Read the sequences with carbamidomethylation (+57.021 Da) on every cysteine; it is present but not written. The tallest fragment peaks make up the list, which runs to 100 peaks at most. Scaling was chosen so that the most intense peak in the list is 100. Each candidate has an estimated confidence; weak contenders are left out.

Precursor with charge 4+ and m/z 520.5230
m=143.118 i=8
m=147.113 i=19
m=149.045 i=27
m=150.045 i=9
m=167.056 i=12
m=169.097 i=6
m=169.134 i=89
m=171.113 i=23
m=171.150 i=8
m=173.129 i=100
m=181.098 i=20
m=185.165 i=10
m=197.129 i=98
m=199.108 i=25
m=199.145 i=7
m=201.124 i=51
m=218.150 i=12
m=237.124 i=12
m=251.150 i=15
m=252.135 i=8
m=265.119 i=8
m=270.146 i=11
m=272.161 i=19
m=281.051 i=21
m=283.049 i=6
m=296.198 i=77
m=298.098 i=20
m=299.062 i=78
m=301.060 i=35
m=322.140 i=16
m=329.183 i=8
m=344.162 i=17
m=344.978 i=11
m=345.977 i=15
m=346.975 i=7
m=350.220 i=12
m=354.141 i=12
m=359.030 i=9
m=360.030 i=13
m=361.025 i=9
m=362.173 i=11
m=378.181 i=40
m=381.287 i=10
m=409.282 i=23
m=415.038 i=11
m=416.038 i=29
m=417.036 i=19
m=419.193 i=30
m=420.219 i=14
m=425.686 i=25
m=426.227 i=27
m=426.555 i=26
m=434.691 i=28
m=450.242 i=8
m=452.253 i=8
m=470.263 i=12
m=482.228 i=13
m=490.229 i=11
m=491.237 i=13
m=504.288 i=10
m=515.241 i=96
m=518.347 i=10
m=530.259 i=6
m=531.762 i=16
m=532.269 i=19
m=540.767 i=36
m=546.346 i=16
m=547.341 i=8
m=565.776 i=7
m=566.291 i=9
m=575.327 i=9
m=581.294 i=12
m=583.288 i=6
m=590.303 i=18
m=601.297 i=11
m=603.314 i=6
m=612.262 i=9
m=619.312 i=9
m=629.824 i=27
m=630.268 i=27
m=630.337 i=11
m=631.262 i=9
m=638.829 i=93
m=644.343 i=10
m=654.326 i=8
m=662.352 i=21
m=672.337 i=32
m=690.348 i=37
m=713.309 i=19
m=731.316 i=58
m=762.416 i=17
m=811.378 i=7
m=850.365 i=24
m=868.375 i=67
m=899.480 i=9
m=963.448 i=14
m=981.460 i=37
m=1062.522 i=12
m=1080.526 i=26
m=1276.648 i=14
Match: SLAPTYGIPVVLHTDHCAK (0.99)
Mass error: +0.5 ppm
Intensity explained: 72%
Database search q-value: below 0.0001
Protein: Fructose-bisphosphate aldolase (FUG_LOCUS55383, A0A2H3FZY5)
Position in protein: 96-114
Taxon: Gibberella zeae
Observed mass: 2078.063 Da
Stretches of unproven order: S1-L2, P4-T5, Y6-G7
Fragment matches: 143.118 [int(GI-CO)]; 147.113 [y1+]; 169.097 [int(AP)]; 169.134 [int(PV-CO)]; 171.113 [int(GI)]; 171.150 [int(VV-CO)]; 173.129 [a2+]; 181.098 [int(PT-H2O)]; 197.129 [int(PV)]; 199.108 [int(PT)]; 199.145 [int(VV)]; 201.124 [b2+]; 218.150 [y2+]; 237.124 [int(TY-CO)]; 251.150 [int(LH)]; 252.135 [int(APT-H2O)]; 265.119 [int(TY)]; 270.146 [int(APT)]; 272.161 [b3+]; 296.198 [int(PVV)]; 298.098 [int(HC)]; 322.140 [int(TYG)]; 344.162 [int(PTY-H2O)]; 350.220 [int(VLH)]; 354.141 [int(HTD)]; 362.173 [int(PTY)]; 378.181 [y3+]; 409.282 [int(IPVV)]; 419.193 [int(PTYG)]; 425.686 [y7-H2O++]; 434.691 [y7++]; 452.253 [b5-H2O+]; 470.263 [b5+]; 482.228 [y8-H2O++]; 491.237 [y8++]; 515.241 [y4+]; 531.762 [y9-H2O++]; 540.767 [y9++]; 581.294 [y10-H2O++]; 590.303 [y10++]; 603.314 [y16+++]; 612.262 [y5-H2O+]; 629.824 [y11-H2O++]; 630.268 [y5+]; 638.829 [y11++]; 662.352 [a7+]; 672.337 [b7-H2O+]; 690.348 [b7+]; 713.309 [y6-H2O+]; 731.316 [y6+]; 850.365 [y7-H2O+]; 868.375 [y7+]; 963.448 [y8-H2O+]; 981.460 [y8+]; 1062.522 [y9-H2O+]; 1080.526 [y9+]; 1276.648 [y11+]

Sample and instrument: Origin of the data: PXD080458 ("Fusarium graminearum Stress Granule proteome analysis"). Sample source (organism): Fusarium graminearum. Experimental condition: extract: stress granule-enriched fraction. The digestion used trypsin. What were the spectra measured on? Q Exactive.